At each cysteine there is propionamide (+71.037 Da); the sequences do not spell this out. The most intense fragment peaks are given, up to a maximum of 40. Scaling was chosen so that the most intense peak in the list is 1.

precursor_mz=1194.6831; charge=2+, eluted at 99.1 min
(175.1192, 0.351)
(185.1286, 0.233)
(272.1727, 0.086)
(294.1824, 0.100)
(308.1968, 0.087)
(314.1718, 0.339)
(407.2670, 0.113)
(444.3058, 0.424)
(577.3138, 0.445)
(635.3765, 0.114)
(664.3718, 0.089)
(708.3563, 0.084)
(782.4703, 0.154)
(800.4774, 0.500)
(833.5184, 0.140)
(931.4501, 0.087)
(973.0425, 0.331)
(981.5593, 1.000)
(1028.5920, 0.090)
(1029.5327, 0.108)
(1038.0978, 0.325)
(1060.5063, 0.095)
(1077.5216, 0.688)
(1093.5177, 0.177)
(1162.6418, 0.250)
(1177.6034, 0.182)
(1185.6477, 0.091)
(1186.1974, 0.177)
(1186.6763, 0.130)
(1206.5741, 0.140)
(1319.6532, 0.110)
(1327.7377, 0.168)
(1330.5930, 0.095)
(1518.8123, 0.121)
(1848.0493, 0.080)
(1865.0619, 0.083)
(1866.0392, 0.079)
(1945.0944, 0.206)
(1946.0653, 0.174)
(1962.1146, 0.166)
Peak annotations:
175.1192	y1 +R
444.3058	y3 +LR
800.4774	y6 +QLD
1028.5920	y8 +LD
1327.7377	y11 +GIE
664.3718	y11++
1865.0619	y16
1962.1146	y17 +P
981.5593	y17++
1038.0978	y18++ +L
185.1286	b2 +AL
314.1718	b3 +E
833.5184	b8
782.4703	y6-H2O
1848.0493	y16-NH3
1945.0944	y17-NH3
973.0425	y17-NH3++
308.1968	int LPP
407.2670	int PPLV
635.3765	int PPLVVE
Candidate: ALELPPLVVEGIELDQLDLRR, probability 0.99
Mods: none | Molecular formula: C107H182N28O33 | Calculated monoisotopic mass: 2387.3424 Da | Intensity explained: 59% | From protein: General transcription factor 3C polypeptide 3 (GTF3C3, Q9Y5Q9) | Organism: Homo sapiens | Measured neutral mass: 2387.352 Da | Order not fixed by the main ion series: A1-L2, P6-V8, V9-E10, G11-E13, L14-D15, Q16-D18, L19-R20

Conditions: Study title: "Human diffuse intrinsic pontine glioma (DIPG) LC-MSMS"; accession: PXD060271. Organism(s): Homo sapiens. Digestion was done with trypsin. Setup: Q Exactive HF, HCD.